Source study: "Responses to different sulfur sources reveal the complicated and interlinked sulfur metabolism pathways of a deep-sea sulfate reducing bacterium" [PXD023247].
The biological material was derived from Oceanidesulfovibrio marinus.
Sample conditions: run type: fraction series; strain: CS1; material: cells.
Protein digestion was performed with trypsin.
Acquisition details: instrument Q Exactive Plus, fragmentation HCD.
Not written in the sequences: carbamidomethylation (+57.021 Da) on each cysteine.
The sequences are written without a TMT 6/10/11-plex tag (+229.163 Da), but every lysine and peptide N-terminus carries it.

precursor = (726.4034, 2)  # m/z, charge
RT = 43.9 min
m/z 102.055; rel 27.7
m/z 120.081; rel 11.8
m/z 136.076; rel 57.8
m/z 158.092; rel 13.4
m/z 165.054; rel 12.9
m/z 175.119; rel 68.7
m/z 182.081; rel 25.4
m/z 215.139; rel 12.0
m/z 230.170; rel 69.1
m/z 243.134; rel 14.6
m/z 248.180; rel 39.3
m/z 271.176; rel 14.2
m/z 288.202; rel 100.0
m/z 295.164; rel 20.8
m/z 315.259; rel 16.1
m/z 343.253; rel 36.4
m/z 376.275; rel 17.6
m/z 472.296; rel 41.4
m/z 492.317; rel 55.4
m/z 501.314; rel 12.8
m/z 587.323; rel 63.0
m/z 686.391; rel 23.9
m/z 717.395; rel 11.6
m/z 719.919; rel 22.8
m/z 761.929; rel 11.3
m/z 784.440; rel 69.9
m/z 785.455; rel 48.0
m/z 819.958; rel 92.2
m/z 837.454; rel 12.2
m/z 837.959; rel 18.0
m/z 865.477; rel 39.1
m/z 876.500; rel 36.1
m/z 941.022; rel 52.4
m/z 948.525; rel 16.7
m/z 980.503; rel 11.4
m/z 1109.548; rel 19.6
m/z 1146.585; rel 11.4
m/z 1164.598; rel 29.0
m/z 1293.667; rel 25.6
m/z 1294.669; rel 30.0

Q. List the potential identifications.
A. LEDVVYSELR
ID confidence: 0.99

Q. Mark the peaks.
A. y1 (175.119) | y2 (288.202) | y7 (865.477) | y8 (980.503) | y9 (1109.548) | b1 (343.253) | b2 (472.296) | b3 (587.323) | b4 (686.391) | b5 (785.455) | b6 (948.525) | b8 (1164.598) | y1-NH3 (158.092) | y2-NH3 (271.176) | b8-H2O (1146.585) | a1 (315.259) | parent-H2O^2 (717.395) | EL-CO internal (215.139) | EL internal (243.134) | imm(E) (102.055) | imm(Y) (136.076) | tag ion (230.170)

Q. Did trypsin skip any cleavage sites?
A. Zero missed sites.

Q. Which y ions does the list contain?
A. y1, y2, y7, y8 and y9.

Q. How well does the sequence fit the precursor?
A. The m/z calculates to 726.4008, so the error is +3.6 ppm.

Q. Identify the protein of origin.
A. Protein HflC (hflC, A0A6P1ZMA4), residues 113 to 122.